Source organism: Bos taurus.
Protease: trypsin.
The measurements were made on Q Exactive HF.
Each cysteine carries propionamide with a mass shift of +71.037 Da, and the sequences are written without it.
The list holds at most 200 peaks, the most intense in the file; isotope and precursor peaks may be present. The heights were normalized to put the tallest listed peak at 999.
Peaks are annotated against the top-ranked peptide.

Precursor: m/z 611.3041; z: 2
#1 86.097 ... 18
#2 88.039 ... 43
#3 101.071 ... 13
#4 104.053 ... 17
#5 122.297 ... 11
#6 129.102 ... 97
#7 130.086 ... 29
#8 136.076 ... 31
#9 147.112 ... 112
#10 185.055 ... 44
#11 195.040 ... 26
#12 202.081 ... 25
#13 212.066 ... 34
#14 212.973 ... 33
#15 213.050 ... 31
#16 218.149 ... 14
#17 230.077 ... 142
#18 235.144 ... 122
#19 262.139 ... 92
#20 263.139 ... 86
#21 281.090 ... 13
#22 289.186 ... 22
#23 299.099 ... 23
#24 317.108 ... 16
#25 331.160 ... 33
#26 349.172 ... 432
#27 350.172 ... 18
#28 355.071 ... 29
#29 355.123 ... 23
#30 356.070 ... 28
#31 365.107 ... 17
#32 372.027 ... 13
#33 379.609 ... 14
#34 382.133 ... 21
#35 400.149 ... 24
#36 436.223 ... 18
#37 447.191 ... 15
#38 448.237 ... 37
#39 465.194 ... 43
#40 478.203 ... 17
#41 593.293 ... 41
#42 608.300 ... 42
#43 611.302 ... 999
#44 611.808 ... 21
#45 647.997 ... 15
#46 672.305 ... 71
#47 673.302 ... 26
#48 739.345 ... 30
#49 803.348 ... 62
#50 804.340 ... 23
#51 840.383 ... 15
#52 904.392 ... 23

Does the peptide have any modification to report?
The answer is no.

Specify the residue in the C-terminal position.
The residue is lysine (K).

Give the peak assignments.
86.097: Imm-L/I, 88.039: a1, 104.053: Imm-M, 129.102: y1-H2O, 130.086: y1-NH3, 147.112: y1, 202.081: a2, 212.066: b2-H2O, 213.050: b2-NH3, 230.077: b2, 262.139: y2, 299.099: b3-H2O, 317.108: b3, 331.160: y3-H2O, 349.172: y3, 350.172: y3 iso1, 447.191: MLSD internal, 593.293: y5, 611.302: prec^2, 611.808: prec^2 iso1

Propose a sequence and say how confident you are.
DNSRRMLSDK (almost certain)

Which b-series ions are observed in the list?
b2 and b3.

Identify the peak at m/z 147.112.
The annotation at m/z 147.112 is y1, which stands for the last residue (K), charge 1+.

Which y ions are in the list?
y1, y2, y3 and y5.

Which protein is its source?
Lamin-B1 (LMNB1, A0AAA9TNY2), residues 333 to 342.